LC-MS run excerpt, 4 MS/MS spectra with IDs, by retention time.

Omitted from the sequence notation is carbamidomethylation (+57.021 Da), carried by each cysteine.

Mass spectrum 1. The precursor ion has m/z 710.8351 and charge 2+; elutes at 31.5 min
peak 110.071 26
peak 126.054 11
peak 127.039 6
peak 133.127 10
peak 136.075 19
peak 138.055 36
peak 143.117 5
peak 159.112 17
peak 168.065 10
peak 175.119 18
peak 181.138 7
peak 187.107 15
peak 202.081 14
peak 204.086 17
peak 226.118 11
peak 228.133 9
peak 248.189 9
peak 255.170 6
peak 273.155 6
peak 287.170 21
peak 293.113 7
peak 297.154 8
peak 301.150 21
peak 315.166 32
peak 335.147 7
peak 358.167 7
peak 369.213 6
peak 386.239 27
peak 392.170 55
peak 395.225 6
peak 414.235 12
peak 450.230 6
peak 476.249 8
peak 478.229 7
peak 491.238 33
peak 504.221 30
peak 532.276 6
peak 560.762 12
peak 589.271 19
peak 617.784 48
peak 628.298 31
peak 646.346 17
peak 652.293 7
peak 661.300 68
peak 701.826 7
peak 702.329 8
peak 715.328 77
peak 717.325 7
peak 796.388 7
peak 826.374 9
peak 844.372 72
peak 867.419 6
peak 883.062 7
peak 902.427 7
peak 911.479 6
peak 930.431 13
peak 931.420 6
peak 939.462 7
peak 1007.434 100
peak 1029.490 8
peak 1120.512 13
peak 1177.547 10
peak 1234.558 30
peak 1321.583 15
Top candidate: VSGGLYESHVGCR - high, 99%
Fragment matches:
peak 110.071 26 imm. H
peak 126.054 11 unassigned
peak 127.039 6 unassigned
peak 133.127 10 unassigned
peak 136.075 19 imm. Y
peak 138.055 36 unassigned
peak 143.117 5 unassigned
peak 159.112 17 a2
peak 168.065 10 unassigned
peak 175.119 18 y1
peak 181.138 7 unassigned
peak 187.107 15 b2
peak 202.081 14 internal-SGG
peak 204.086 17 unassigned
peak 226.118 11 b3-18
peak 228.133 9 internal-GGL
peak 248.189 9 unassigned
peak 255.170 6 unassigned
peak 273.155 6 a4
peak 287.170 21 unassigned
peak 293.113 7 internal-YE
peak 297.154 8 unassigned
peak 301.150 21 b4
peak 315.166 32 internal-SGGL
peak 335.147 7 y2
peak 358.167 7 y6^2+
peak 369.213 6 unassigned
peak 386.239 27 a5
peak 392.170 55 y3
peak 395.225 6 unassigned
peak 414.235 12 b5
peak 450.230 6 unassigned
peak 476.249 8 unassigned
peak 478.229 7 unassigned
peak 491.238 33 y4
peak 504.221 30 y8^2+
peak 532.276 6 unassigned
peak 560.762 12 y9^2+
peak 589.271 19 y10^2+
peak 617.784 48 y11^2+
peak 628.298 31 y5
peak 646.346 17 unassigned
peak 652.293 7 y12-18^2+
peak 661.300 68 y12^2+
peak 701.826 7 prec-18^2+
peak 702.329 8 prec-18^2+ 13C
peak 715.328 77 y6
peak 717.325 7 unassigned
peak 796.388 7 unassigned
peak 826.374 9 unassigned
peak 844.372 72 y7
peak 867.419 6 unassigned
peak 883.062 7 unassigned
peak 902.427 7 unassigned
peak 911.479 6 unassigned
peak 930.431 13 b9
peak 931.420 6 unassigned
peak 939.462 7 unassigned
peak 1007.434 100 y8
peak 1029.490 8 b10
peak 1120.512 13 y9
peak 1177.547 10 y10
peak 1234.558 30 y11
peak 1321.583 15 y12

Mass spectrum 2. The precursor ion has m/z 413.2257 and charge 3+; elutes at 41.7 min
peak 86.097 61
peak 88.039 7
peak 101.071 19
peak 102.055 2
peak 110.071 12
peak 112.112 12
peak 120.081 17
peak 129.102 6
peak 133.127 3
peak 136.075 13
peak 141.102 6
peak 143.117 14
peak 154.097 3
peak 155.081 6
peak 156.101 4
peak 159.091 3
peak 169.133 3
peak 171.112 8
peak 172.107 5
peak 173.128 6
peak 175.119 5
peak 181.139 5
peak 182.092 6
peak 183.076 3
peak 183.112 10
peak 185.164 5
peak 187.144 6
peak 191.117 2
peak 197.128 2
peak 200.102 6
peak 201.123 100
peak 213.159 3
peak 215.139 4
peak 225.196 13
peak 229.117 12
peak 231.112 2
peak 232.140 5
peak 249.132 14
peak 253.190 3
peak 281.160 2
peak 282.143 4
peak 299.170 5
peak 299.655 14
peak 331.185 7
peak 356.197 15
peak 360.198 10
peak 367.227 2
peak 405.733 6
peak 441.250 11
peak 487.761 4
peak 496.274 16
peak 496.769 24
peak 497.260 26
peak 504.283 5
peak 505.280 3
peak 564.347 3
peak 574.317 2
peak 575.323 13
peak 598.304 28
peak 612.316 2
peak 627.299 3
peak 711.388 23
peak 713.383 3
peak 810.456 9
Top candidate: DLQAVLTHQGR - high, 99%
Fragment matches:
peak 86.097 61 imm. L/I
peak 88.039 7 a1
peak 101.071 19 imm. Q
peak 102.055 2 unassigned
peak 110.071 12 imm. H
peak 112.112 12 unassigned
peak 120.081 17 unassigned
peak 129.102 6 unassigned
peak 133.127 3 unassigned
peak 136.075 13 unassigned
peak 141.102 6 unassigned
peak 143.117 14 internal-AV-28
peak 154.097 3 unassigned
peak 155.081 6 unassigned
peak 156.101 4 unassigned
peak 159.091 3 unassigned
peak 169.133 3 unassigned
peak 171.112 8 internal-AV
peak 172.107 5 internal-QA-28
peak 173.128 6 unassigned
peak 175.119 5 y1
peak 181.139 5 unassigned
peak 182.092 6 unassigned
peak 183.076 3 unassigned
peak 183.112 10 unassigned
peak 185.164 5 internal-VL-28
peak 187.144 6 internal-LT-28
peak 191.117 2 unassigned
peak 197.128 2 internal-LT-18
peak 200.102 6 internal-QA
peak 201.123 100 a2
peak 213.159 3 internal-VL
peak 215.139 4 internal-LT
peak 225.196 13 unassigned
peak 229.117 12 b2
peak 231.112 2 unassigned
peak 232.140 5 y2
peak 249.132 14 y4^2+
peak 253.190 3 unassigned
peak 281.160 2 unassigned
peak 282.143 4 unassigned
peak 299.170 5 internal-QAV
peak 299.655 14 y5^2+
peak 331.185 7 unassigned
peak 356.197 15 y6^2+
peak 360.198 10 y3
peak 367.227 2 unassigned
peak 405.733 6 y7^2+
peak 441.250 11 y8^2+
peak 487.761 4 unassigned
peak 496.274 16 y9-18^2+
peak 496.769 24 y9-17^2+
peak 497.260 26 y4
peak 504.283 5 unassigned
peak 505.280 3 y9^2+
peak 564.347 3 unassigned
peak 574.317 2 unassigned
peak 575.323 13 unassigned
peak 598.304 28 y5
peak 612.316 2 unassigned
peak 627.299 3 unassigned
peak 711.388 23 y6
peak 713.383 3 unassigned
peak 810.456 9 y7

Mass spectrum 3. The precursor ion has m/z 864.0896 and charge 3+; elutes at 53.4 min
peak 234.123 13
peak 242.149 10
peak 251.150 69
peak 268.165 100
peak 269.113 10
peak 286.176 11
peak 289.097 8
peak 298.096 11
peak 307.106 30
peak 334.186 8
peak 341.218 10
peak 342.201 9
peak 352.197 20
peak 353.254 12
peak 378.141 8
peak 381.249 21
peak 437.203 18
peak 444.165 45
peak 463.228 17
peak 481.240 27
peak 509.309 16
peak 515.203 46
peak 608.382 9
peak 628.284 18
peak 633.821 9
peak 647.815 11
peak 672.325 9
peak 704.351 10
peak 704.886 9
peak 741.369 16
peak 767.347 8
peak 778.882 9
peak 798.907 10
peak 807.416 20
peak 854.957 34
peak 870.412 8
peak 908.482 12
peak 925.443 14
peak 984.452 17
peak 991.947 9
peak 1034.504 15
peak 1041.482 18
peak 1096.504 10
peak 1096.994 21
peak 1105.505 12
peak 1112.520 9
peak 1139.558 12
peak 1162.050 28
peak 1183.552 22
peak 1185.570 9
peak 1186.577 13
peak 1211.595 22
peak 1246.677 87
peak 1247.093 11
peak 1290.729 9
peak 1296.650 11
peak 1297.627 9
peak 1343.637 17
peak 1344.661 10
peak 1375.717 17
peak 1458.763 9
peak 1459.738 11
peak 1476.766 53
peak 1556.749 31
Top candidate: PAVLQVECHPYLAQNELIAHCQ - high, 99%
Fragment matches:
peak 234.123 13 unassigned
peak 242.149 10 internal-LQ
peak 251.150 69 unassigned
peak 268.165 100 b3
peak 269.113 10 unassigned
peak 286.176 11 unassigned
peak 289.097 8 y2-18
peak 298.096 11 internal-CH
peak 307.106 30 y2
peak 334.186 8 unassigned
peak 341.218 10 internal-VLQ
peak 342.201 9 unassigned
peak 352.197 20 unassigned
peak 353.254 12 a4
peak 378.141 8 unassigned
peak 381.249 21 b4
peak 437.203 18 unassigned
peak 444.165 45 y3
peak 463.228 17 unassigned
peak 481.240 27 unassigned
peak 509.309 16 b5
peak 515.203 46 y4
peak 608.382 9 b6
peak 628.284 18 y5
peak 633.821 9 unassigned
peak 647.815 11 b11^2+
peak 672.325 9 unassigned
peak 704.351 10 b12^2+
peak 704.886 9 unassigned
peak 741.369 16 y6
peak 767.347 8 unassigned
peak 778.882 9 y13^2+
peak 798.907 10 unassigned
peak 807.416 20 unassigned
peak 854.957 34 unassigned
peak 870.412 8 y7
peak 908.482 12 unassigned
peak 925.443 14 b16^2+
peak 984.452 17 y8
peak 991.947 9 y16^2+
peak 1034.504 15 b9
peak 1041.482 18 y17^2+
peak 1096.504 10 y18-18^2+
peak 1096.994 21 y18-17^2+
peak 1105.505 12 y18^2+
peak 1112.520 9 y9
peak 1139.558 12 unassigned
peak 1162.050 28 y19^2+
peak 1183.552 22 y10
peak 1185.570 9 unassigned
peak 1186.577 13 unassigned
peak 1211.595 22 y20^2+
peak 1246.677 87 unassigned
peak 1247.093 11 y21^2+
peak 1290.729 9 unassigned
peak 1296.650 11 y11
peak 1297.627 9 unassigned
peak 1343.637 17 unassigned
peak 1344.661 10 unassigned
peak 1375.717 17 unassigned
peak 1458.763 9 unassigned
peak 1459.738 11 unassigned
peak 1476.766 53 unassigned
peak 1556.749 31 y13

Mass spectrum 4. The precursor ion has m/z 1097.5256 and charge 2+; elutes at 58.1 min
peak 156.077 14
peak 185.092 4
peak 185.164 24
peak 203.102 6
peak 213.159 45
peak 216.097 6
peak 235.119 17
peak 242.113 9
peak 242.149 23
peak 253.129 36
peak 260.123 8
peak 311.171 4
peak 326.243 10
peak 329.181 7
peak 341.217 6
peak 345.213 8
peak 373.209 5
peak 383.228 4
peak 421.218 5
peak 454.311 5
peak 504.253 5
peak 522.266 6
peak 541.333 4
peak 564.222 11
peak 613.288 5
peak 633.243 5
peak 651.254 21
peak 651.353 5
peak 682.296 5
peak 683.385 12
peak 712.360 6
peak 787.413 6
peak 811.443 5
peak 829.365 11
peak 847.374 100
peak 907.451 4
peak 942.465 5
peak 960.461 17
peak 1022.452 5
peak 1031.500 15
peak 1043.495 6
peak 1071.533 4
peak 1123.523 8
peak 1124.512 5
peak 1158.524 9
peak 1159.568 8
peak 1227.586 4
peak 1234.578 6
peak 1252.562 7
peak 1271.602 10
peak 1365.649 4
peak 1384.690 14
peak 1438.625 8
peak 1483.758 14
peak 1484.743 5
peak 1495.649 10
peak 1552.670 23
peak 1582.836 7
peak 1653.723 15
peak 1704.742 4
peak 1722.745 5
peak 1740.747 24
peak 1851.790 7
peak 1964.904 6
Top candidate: LVIQSTGGGEEYLPVSHTCF - high, 99%
Fragment matches:
peak 156.077 14 unassigned
peak 185.092 4 unassigned
peak 185.164 24 a2
peak 203.102 6 unassigned
peak 213.159 45 b2
peak 216.097 6 internal-QS
peak 235.119 17 unassigned
peak 242.113 9 unassigned
peak 242.149 23 internal-IQ
peak 253.129 36 unassigned
peak 260.123 8 unassigned
peak 311.171 4 internal-IQS-18
peak 326.243 10 b3
peak 329.181 7 internal-IQS
peak 341.217 6 internal-VIQ
peak 345.213 8 unassigned
peak 373.209 5 unassigned
peak 383.228 4 unassigned
peak 421.218 5 internal-PVSH
peak 454.311 5 unassigned
peak 504.253 5 unassigned
peak 522.266 6 internal-PVSHT
peak 541.333 4 b5
peak 564.222 11 y4
peak 613.288 5 unassigned
peak 633.243 5 y5-18
peak 651.254 21 y5
peak 651.353 5 unassigned
peak 682.296 5 y11-18^2+
peak 683.385 12 unassigned
peak 712.360 6 unassigned
peak 787.413 6 unassigned
peak 811.443 5 unassigned
peak 829.365 11 y7-18
peak 847.374 100 y7
peak 907.451 4 unassigned
peak 942.465 5 unassigned
peak 960.461 17 y8
peak 1022.452 5 unassigned
peak 1031.500 15 unassigned
peak 1043.495 6 unassigned
peak 1071.533 4 b11
peak 1123.523 8 y9
peak 1124.512 5 unassigned
peak 1158.524 9 unassigned
peak 1159.568 8 unassigned
peak 1227.586 4 unassigned
peak 1234.578 6 unassigned
peak 1252.562 7 y10
peak 1271.602 10 unassigned
peak 1365.649 4 unassigned
peak 1384.690 14 unassigned
peak 1438.625 8 y12
peak 1483.758 14 unassigned
peak 1484.743 5 unassigned
peak 1495.649 10 y13
peak 1552.670 23 y14
peak 1582.836 7 unassigned
peak 1653.723 15 y15
peak 1704.742 4 unassigned
peak 1722.745 5 y16-18
peak 1740.747 24 y16
peak 1851.790 7 y17-17
peak 1964.904 6 unassigned

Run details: The sample analysed here came from Homo sapiens. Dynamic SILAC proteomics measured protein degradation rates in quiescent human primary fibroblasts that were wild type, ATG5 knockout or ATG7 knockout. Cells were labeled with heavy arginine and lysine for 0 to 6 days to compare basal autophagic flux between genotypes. Sample details: strain: HCA2-hTert; material: primary fibroblasts; genotype: ATG5 knockout; treatment: heavy SILAC labeling (13C6 Arg, 13C6 Lys); time: 4 days of labeling; medium: SILAC MEM with 15% dialyzed FBS; setting: confluent quiescent culture; fraction: 4. Fragment ions were generated by HCD.